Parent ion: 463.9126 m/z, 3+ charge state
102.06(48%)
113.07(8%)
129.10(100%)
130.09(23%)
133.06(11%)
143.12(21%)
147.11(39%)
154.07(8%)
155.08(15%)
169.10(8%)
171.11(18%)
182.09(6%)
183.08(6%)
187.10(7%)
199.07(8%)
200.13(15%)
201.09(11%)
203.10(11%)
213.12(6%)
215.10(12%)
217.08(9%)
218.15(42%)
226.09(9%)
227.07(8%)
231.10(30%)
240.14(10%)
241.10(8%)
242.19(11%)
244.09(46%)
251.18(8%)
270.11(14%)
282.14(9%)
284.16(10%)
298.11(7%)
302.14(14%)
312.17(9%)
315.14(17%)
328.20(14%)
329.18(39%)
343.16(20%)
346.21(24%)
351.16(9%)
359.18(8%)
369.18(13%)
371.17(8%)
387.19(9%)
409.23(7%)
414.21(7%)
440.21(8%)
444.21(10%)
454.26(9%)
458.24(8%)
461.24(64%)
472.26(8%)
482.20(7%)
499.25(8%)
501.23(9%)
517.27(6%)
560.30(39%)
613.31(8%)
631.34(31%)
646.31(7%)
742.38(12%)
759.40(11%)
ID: LKTEASEAVDQAK
Probability: 0.99
Modifications: none
Elemental formula: C58H100N16O23
Calculated mass: 1388.7147 Da
Precursor mass error: +0.9 ppm
Bonds covered: 7 of 12
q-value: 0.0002
Organism: Corynebacterium glutamicum
Observed mass: 1388.716 Da
Peak identities:
mz,ion
102.06,immonium E
129.10,y1-H2O
130.09,y1-NH3
147.11,y1
218.15,y2
242.19,b2
302.14,internal TEA
329.18,y3-NH3
346.21,y3
387.19,internal SEAV
444.21,y4-NH3
454.26,b4-H2O
458.24,parent-NH3 3+
461.24,y4
560.30,y5
613.31,b6-NH3
631.34,y6
742.38,b7-NH3
759.40,b7

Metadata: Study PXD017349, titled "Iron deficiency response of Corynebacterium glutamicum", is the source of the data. Derived from Corynebacterium glutamicum ATCC 13032. Recorded for this sample: strain: ATCC 13032; genotype: wild type; material: cells; medium: glucose minimal medium; time: late exponential phase; treatment: regular iron; dose: 36 µM iron. Digestion of the proteins employed trypsin. Data acquired on TripleTOF 6600.